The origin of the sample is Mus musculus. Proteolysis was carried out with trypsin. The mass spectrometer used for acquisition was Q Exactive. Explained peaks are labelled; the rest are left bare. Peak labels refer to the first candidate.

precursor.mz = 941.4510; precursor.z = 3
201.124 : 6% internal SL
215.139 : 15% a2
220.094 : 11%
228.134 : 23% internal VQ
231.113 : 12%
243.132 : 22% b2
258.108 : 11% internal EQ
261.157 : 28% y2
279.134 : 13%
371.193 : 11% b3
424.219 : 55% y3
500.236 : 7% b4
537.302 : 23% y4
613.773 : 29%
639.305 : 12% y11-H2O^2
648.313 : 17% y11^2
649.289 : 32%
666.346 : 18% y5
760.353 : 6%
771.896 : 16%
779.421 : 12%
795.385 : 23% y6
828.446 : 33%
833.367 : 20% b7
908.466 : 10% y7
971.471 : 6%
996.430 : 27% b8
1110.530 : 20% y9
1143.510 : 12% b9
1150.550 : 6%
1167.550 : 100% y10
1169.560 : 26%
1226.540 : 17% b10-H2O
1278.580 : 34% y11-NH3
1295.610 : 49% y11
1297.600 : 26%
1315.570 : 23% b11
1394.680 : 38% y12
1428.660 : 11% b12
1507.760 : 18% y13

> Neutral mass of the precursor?
A neutral mass of 2821.331 Da follows from (m/z − 1.00728) × 3.

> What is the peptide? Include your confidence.
1) LEQEFGEYFTAIVQGDSLEEIYNK, 0.99

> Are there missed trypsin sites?
No, none.

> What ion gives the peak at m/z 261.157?
Peak m/z 261.157 -> y2: the last 2 residues (NK), charge 1+.

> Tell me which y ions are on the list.
y2, y3, y4, y5, y6, y7, y9, y10, y11, y12 and y13.

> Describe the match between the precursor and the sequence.
The calculated m/z is 941.4518, so the error is -0.8 ppm.